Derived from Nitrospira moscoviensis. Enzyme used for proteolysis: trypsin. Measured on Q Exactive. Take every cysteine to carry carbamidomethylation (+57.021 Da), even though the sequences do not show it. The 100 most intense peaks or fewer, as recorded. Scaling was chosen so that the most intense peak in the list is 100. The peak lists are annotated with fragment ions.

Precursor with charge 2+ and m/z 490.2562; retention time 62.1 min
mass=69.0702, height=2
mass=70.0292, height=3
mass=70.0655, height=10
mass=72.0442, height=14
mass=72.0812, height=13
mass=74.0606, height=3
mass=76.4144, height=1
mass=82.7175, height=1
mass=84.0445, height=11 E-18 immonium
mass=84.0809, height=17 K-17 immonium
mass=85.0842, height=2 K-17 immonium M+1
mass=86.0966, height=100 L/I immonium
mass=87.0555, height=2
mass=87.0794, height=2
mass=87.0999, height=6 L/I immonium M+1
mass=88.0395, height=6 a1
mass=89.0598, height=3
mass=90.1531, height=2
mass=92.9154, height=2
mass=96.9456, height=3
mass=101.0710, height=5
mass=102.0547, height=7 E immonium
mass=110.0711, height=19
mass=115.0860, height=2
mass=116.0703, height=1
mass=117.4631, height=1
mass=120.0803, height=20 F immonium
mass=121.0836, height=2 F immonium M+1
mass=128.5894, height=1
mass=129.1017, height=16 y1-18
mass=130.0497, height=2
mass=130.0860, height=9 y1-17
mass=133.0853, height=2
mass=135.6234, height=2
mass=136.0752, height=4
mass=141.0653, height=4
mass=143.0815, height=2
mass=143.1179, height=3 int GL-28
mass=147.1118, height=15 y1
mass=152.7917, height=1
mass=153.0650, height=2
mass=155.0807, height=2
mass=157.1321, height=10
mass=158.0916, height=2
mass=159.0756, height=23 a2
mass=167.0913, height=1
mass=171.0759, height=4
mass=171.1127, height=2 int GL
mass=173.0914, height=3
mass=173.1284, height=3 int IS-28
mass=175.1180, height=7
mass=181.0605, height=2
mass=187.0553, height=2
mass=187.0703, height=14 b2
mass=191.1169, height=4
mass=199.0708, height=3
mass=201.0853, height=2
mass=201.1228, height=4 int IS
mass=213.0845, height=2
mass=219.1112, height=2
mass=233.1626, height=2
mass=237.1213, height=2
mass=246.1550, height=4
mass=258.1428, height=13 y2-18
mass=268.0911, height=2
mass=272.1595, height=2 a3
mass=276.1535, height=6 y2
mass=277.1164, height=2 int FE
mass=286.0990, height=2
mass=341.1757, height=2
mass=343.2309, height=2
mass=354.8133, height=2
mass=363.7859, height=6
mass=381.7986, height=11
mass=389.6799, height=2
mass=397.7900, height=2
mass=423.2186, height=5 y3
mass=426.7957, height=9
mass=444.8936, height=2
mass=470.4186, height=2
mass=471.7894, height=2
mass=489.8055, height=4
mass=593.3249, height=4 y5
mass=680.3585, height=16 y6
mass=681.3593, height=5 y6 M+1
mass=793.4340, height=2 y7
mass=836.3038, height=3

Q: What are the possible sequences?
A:
1) DAISGLFEK, almost certain, 99%